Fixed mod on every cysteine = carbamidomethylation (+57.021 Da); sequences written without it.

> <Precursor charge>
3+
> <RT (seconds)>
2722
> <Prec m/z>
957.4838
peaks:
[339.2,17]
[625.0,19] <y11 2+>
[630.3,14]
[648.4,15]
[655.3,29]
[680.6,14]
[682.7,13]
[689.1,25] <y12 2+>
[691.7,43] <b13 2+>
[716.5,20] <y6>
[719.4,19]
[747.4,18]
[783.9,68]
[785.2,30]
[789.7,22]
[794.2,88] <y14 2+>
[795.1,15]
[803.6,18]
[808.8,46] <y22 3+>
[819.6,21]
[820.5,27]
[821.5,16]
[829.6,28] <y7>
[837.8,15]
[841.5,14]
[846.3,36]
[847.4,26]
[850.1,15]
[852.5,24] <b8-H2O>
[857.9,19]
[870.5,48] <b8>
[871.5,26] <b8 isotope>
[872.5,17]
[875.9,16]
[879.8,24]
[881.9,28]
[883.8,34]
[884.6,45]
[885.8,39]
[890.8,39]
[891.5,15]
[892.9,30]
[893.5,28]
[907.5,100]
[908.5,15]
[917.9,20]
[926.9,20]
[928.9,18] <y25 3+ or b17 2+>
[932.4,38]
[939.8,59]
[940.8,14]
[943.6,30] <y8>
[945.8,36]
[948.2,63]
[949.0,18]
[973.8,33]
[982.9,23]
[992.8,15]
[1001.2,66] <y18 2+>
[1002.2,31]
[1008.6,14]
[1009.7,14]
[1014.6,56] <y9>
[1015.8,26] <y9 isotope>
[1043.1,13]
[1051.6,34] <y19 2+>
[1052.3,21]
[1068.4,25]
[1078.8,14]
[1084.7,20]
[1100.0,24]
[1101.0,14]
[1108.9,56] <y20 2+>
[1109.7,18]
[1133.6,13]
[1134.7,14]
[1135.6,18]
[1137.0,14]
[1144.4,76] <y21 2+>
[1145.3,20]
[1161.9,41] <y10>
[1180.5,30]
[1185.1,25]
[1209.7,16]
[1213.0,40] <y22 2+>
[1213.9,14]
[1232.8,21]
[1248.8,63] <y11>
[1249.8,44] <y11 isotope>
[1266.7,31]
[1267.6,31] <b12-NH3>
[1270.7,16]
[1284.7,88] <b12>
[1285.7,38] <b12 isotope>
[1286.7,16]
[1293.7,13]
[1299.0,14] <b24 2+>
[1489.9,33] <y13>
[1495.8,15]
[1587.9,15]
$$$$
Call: SIMDHANTPTSEPLQSFANINVVEKK
Confidence: confident, 99%
PTMs: none; Calculated mass: 2869.4280 Da; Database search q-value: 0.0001; Organism: Trypanosoma brucei; Observed mass: 2869.430 Da; Order not shown by the fragments: S1-D4, P9-E12, N21-E24

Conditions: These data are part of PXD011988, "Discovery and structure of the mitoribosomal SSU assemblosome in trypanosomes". Organism(s): Trypanosoma brucei brucei TREU927. The sample: strain: TREU927; material: affinity-purified mitoribosomal small subunit assembly intermediate. Peptides were produced with trypsin as the protease. Spectra were acquired on LTQ Orbitrap Elite. Fragments were measured at unit resolution, so match them within 0.5 m/z.